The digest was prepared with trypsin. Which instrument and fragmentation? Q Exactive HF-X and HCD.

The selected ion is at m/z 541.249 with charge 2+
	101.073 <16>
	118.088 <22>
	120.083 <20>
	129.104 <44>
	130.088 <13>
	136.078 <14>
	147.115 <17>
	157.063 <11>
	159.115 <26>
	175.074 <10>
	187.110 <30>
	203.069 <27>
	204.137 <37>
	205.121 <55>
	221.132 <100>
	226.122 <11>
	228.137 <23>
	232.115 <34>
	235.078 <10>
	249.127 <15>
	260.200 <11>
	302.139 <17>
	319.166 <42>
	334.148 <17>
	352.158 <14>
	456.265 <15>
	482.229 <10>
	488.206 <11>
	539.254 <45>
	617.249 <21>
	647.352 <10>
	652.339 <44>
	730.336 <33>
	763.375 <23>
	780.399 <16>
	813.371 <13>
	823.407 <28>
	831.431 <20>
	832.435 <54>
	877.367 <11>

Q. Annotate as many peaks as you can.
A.
m/z 118.088: y1 +V
m/z 205.121: y2 +S
m/z 352.158: y3 +M(+15.99)
m/z 488.206: b4
m/z 617.249: b5 +E
m/z 730.336: b6 +I
m/z 877.367: b7 +M(+15.99)
m/z 187.110: y2-H2O
m/z 334.148: y3-H2O
m/z 226.122: b2-H2O
m/z 813.371: b7-CH4SO

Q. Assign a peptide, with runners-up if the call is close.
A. DKEDEIM(+15.99)SV, 0.99

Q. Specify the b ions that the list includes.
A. b4, b5, b6 and b7.

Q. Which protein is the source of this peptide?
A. Ribosome-recycling factor (frr, A0A1D2L3J1, Brochothrix thermosphacta), residues 177 to 185.